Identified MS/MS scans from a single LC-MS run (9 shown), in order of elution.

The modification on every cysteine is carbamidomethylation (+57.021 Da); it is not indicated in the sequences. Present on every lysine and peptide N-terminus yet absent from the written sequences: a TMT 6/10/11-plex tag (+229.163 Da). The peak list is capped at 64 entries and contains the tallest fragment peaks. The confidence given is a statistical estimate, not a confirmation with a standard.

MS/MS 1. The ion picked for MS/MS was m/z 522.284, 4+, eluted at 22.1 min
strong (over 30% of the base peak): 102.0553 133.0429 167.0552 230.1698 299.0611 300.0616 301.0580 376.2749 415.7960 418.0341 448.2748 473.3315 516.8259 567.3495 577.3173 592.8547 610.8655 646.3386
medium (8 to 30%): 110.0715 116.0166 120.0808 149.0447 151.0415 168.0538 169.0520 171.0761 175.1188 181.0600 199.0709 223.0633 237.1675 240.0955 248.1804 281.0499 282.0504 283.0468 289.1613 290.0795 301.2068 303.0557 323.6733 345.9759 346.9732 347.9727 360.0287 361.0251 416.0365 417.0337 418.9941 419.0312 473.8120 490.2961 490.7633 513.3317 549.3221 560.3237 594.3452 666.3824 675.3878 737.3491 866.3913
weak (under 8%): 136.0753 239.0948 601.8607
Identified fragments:
mz,ion
376.2749,y1 +K
473.3315,y2 +P
237.1675,y2 2+
415.7960,y3 2+ +K
516.8259,y5 2+ +SD
567.3495,y6 2+ +T
610.8655,y7 2+ +S
675.3878,y8 2+ +E
301.2068,b1 +A
448.2748,b2 +F
577.3173,b3 +E
737.3491,b4 +C
866.3913,b5 +E
601.8607,y7-H2O 2+
666.3824,y8-H2O 2+
549.3221,a3
560.3237,int(SDK)
102.0553,immonium E
120.0808,immonium F
133.0429,immonium C(cam)
230.1698,intact tag
Peptide matches:
  AFECESTSDKPK, probability 99%
Elemental formula: C82[13C]12H151N18[15N]3O29S | Theoretical neutral mass: 2085.1021 Da | Matched intensity: 47% | Protein: Leucine--tRNA ligase (leuS, A0ABX6NDF9) | Species: Oceanidesulfovibrio marinus

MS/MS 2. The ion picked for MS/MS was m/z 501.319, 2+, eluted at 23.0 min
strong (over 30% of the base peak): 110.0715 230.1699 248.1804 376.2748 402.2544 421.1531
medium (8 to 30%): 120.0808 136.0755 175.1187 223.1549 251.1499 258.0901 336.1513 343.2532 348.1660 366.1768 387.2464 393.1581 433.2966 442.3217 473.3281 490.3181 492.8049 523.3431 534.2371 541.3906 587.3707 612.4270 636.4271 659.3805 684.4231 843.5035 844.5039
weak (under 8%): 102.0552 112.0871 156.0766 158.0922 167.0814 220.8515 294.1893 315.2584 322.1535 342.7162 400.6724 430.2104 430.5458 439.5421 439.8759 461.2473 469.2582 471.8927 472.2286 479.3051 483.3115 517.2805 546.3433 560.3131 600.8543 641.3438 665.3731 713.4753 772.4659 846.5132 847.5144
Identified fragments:
mz,ion
175.1187,y1 +R
461.2473,y4 +ATN
560.3131,y5 +V
659.3805,y6 +V
343.2532,b1 +L
442.3217,b2 +V
541.3906,b3 +V
612.4270,b4 +A
713.4753,b5 +T
158.0922,y1-NH3
315.2584,a1
492.8049,p-NH3 2+
112.0871,immonium R-NH3
230.1699,intact tag
Peptide matches:
  LVVATNR, probability 90%
Elemental formula: C41[13C]4H81N12[15N]O12 | Theoretical neutral mass: 1000.6232 Da | Matched intensity: 20% | Protein: Sigma-54-dependent Fis family transcriptional regulator (DQK91_11415, A0A6P1ZJ91) | Species: Oceanidesulfovibrio marinus

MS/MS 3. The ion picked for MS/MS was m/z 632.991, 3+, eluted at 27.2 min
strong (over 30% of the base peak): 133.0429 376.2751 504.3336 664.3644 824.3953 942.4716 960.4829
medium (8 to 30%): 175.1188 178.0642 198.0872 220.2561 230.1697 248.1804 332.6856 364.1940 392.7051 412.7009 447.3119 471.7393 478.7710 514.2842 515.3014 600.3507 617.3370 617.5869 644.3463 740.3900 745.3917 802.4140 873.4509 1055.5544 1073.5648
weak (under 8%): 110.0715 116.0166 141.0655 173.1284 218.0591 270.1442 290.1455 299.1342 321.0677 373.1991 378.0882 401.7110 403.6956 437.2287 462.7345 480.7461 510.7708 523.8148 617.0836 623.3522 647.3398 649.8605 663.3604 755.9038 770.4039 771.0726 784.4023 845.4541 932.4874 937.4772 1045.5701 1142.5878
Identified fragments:
mz,ion
376.2751,y1 +K
447.3119,y2 +A
504.3336,y3 +G
664.3644,y4 +C
332.6856,y4 2+
824.3953,y5 +C
412.7009,y5 2+
937.4772,y6 +I
515.3014,b3 +IGD
644.3463,b4 +E
745.3917,b5 +T
802.4140,b6 +G
873.4509,b7 +A
960.4829,b8 +S
1073.5648,b9 +I
647.3398,y4-NH3
784.4023,b6-H2O
942.4716,b8-H2O
1055.5544,b9-H2O
845.4541,a7
932.4874,a8
1045.5701,a9
218.0591,int(CG)
321.0677,int(CC)
378.0882,int(CCG)
133.0429,immonium C(cam)
230.1697,intact tag
Peptide matches:
  IGDETGASICCGAK, probability 99%
Elemental formula: C72[13C]8H135N19[15N]2O27S2 | Theoretical neutral mass: 1895.9487 Da | Matched intensity: 63% | Protein: Dissimilatory-type sulfite reductase subunit alpha (dsrA, A0A6P1ZMT0) | Species: Oceanidesulfovibrio marinus

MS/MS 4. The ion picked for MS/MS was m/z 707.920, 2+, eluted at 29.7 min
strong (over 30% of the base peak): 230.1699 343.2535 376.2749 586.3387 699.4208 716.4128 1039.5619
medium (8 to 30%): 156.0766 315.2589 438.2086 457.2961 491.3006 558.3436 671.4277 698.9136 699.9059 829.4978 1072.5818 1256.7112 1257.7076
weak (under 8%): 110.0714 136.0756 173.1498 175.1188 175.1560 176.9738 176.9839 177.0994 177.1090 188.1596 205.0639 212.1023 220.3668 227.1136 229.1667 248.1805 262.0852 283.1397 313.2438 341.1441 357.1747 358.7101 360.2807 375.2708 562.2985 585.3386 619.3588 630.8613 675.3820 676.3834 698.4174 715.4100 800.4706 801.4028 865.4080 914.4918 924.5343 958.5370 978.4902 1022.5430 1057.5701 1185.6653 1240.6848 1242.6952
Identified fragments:
mz,ion
376.2749,y1 +K
491.3006,y2 +D
619.3588,y3 +Q
716.4128,y4 +P
358.7101,y4 2+
829.4978,y5 +L
958.5370,y6 +E
1072.5818,y7 +N
343.2535,b1 +L
457.2961,b2 +N
586.3387,b3 +E
699.4208,b4 +L
924.5343,b6 +PQ
1039.5619,b7 +D
1022.5430,b7-NH3
315.2589,a1
558.3436,a3
671.4277,a4
698.9136,p-H2O 2+
341.1441,int(PQD)
357.1747,int(NEL)
230.1699,intact tag
Peptide matches:
  LNELPQDK, probability 99%
Elemental formula: C57[13C]8H109N13[15N]2O19 | Theoretical neutral mass: 1413.8233 Da | Matched intensity: 77%

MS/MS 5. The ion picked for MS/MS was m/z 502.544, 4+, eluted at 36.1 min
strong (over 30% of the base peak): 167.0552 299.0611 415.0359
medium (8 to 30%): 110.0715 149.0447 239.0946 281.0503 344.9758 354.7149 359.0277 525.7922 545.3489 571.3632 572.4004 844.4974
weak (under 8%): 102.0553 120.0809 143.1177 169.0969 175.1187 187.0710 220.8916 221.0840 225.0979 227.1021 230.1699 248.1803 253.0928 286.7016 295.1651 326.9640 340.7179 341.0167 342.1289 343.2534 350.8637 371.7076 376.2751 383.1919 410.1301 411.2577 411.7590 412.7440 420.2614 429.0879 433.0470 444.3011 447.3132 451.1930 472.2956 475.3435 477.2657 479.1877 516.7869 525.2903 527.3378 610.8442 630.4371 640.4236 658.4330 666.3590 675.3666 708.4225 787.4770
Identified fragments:
mz,ion
376.2751,y1 +K
475.3435,y2 +V
572.4004,y3 +P
286.7016,y3 2+
412.7440,y5 2+ +DH
477.2657,y6 2+ +E
525.7922,y7 2+ +P
350.8637,y7 3+
610.8442,y9 2+ +GI
675.3666,y10 2+ +E
343.2534,b1 +I
444.3011,b2 +T
545.3489,b3 +T
658.4330,b4 +I
787.4770,b5 +E
844.4974,b6 +G
516.7869,y7-H2O 2+
666.3590,y10-H2O 2+
527.3378,b3-H2O
640.4236,b4-H2O
630.4371,a4
342.1289,int(PED)
479.1877,int(PEDH)
102.0553,immonium E
110.0715,immonium H
230.1699,intact tag
Peptide matches:
  ITTIEGIPEDHPVK, probability 99%
Elemental formula: C85[13C]8H153N19[15N]2O27 | Theoretical neutral mass: 2006.1454 Da | Matched intensity: 30%

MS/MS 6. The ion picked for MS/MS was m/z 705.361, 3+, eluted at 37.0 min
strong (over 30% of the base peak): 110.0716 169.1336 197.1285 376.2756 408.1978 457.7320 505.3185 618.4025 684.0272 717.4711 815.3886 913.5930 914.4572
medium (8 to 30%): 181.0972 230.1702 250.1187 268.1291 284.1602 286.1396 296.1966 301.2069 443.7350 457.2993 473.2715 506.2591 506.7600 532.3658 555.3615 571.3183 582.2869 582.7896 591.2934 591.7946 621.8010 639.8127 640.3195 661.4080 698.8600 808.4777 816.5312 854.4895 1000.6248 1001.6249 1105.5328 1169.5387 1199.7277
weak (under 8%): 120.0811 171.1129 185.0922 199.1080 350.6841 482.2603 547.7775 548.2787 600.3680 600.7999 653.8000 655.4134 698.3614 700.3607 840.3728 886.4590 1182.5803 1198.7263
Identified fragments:
mz,ion
376.2756,y1 +K
532.3658,y3 +GV
661.4080,y4 +E
808.4777,y5 +F
473.2715,y6 2+ +H
840.3728,b5
1169.5387,b8 +LSE
653.8000,b9 2+ +H
1105.5328,b8-CH4SO
684.0272,p-CH4SO 3+
110.0716,immonium H
120.0811,immonium F
230.1702,intact tag
Peptide matches:
  SM[+15.9949]DNFLSEHFEGVK, probability 90%
Elemental formula: C88[13C]8H146N20[15N]2O29S | Theoretical neutral mass: 2113.0556 Da | Matched intensity: 22% | Protein: Universal stress protein (DQK91_14600, A0A6P1ZEU8) | Species: Oceanidesulfovibrio marinus
Likely interfering peptide: GFHEDVPTSPVVIEK [z=3] - y2 505.3185, b3 571.3183, y3 618.4025, b4 700.3607, y4 717.4711, b5 815.3886, y6 913.5930, b6 914.4572, y7 1000.6248, y9 1198.7263

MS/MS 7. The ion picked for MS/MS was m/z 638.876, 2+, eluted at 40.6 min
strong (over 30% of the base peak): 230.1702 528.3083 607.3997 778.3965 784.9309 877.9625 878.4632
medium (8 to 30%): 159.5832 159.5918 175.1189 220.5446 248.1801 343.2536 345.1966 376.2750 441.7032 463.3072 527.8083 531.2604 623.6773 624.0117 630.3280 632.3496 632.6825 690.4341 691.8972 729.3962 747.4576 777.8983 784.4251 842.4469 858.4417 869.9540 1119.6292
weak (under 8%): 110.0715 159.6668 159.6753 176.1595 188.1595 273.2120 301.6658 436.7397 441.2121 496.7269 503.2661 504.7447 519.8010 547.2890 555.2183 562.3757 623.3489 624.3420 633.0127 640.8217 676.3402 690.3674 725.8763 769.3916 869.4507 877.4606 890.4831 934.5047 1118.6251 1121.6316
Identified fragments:
mz,ion
175.1189,y1 +R
934.5047,y8
343.2536,b1 +L
690.3674,b4 +MSE
890.4831,b6 +VT
230.1702,intact tag
Peptide matches:
  LMSEVTVIR, probability 90%
Elemental formula: C53[13C]4H102N13[15N]O16S | Theoretical neutral mass: 1275.7423 Da | Matched intensity: 14% | Protein: Protein-glutamate methylesterase/protein-glutamine glutaminase (cheB, A0ABX6NEQ0) | Species: Oceanidesulfovibrio marinus

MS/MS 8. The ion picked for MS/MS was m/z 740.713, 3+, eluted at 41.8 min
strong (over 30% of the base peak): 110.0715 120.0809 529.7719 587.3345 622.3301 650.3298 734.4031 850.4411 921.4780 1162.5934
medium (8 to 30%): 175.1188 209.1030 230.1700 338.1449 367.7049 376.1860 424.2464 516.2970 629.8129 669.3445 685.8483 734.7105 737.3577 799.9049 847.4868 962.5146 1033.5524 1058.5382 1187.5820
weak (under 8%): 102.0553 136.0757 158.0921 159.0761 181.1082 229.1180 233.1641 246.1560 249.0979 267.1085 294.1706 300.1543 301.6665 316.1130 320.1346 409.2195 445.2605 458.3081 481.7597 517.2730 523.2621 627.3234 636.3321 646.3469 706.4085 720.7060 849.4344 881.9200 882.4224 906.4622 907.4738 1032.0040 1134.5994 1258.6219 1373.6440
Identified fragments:
mz,ion
175.1188,y1 +R
246.1560,y2 +A
409.2195,y3 +Y
523.2621,y4 +N
622.3301,y5 +V
737.3577,y6 +D
850.4411,y7 +L
921.4780,y8 +A
1058.5382,y9 +H
529.7719,y9 2+
1187.5820,y10 +E
1258.6219,y11 +A
629.8129,y11 2+
1373.6440,y12 +D
445.2605,b3 +GGT
516.2970,b4 +A
587.3345,b5 +A
734.4031,b6 +F
847.4868,b7 +I
962.5146,b8 +D
1033.5524,b9 +A
1162.5934,b10 +E
650.3298,b11 2+ +H
685.8483,b12 2+ +A
799.9049,b14 2+ +LD
849.4344,b15 2+ +V
906.4622,b16 2+ +N
158.0921,y1-NH3
706.4085,a6
1134.5994,a10
734.7105,p-H2O 3+
159.0761,int(GT)
181.1082,int(HA-CO)
209.1030,int(HA)
229.1180,int(ID)
249.0979,int(EH-H2O)
267.1085,int(EH)
300.1543,int(IDA)
316.1130,int(DAE)
320.1346,int(AEH-H2O)
338.1449,int(AEH)
376.1860,int(FID)
102.0553,immonium E
110.0715,immonium H
120.0809,immonium F
136.0757,immonium Y
230.1700,intact tag
Peptide matches:
  GGTAAFIDAEHALDVNYAR, probability 99%
Elemental formula: C95[13C]4H151N26[15N]O31 | Theoretical neutral mass: 2219.1174 Da | Matched intensity: 90% | Protein: Protein RecA (recA, A0ABX6NL52) | Species: Oceanidesulfovibrio marinus

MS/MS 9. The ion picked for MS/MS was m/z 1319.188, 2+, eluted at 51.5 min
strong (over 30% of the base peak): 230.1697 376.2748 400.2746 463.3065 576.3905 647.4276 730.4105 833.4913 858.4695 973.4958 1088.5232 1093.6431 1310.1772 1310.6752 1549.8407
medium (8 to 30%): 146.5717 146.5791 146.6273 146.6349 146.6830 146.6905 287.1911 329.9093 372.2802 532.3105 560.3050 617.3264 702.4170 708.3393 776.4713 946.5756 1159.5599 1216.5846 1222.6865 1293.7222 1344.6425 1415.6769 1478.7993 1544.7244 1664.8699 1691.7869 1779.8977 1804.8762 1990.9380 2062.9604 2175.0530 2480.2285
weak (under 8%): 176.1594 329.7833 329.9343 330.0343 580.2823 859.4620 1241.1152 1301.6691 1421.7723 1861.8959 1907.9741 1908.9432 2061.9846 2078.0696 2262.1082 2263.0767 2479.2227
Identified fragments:
mz,ion
376.2748,y1 +K
463.3065,y2 +S
576.3905,y3 +L
647.4276,y4 +A
776.4713,y5 +E
833.4913,y6 +G
946.5756,y7 +L
1093.6431,y8 +F
1222.6865,y9 +E
1293.7222,y10 +A
1421.7723,y11 +Q
1478.7993,y12 +G
1549.8407,y13 +A
1664.8699,y14 +D
1779.8977,y15 +D
2078.0696,y18 +GLQ
287.1911,b1 +G
400.2746,b2 +L
560.3050,b3 +C
617.3264,b4 +G
730.4105,b5 +L
858.4695,b6 +Q
973.4958,b7 +D
1088.5232,b8 +D
1159.5599,b9 +A
1216.5846,b10 +G
1344.6425,b11 +Q
1415.6769,b12 +A
1544.7244,b13 +E
1691.7869,b14 +F
1804.8762,b15 +L
1861.8959,b16 +G
1990.9380,b17 +E
2061.9846,b18 +A
2175.0530,b19 +L
372.2802,a2
532.3105,a3
702.4170,a5
1310.1772,p-H2O 2+
1310.6752,p-NH3 2+
230.1697,intact tag
Peptide matches:
  GLCGLQDDAGQAEFLGEALSK, probability 99%
Elemental formula: C108[13C]8H187N27[15N]2O38S | Theoretical neutral mass: 2636.3522 Da | Matched intensity: 86% | Protein: Uncharacterized protein (DQK91_09305, A0A6P1ZHN8) | Species: Oceanidesulfovibrio marinus

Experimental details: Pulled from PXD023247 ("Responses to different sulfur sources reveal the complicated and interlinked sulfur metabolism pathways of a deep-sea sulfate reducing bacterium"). The sample comes from Oceanidesulfovibrio marinus. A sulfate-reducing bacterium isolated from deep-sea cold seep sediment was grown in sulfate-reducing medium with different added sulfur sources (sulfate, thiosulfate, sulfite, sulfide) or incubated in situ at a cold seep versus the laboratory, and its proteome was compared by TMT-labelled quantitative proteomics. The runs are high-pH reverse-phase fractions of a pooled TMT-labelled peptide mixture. Sample details: run type: fraction series; strain: CS1; material: cells. The sample was digested using trypsin. Instrument = Q Exactive Plus; fragmentation = HCD.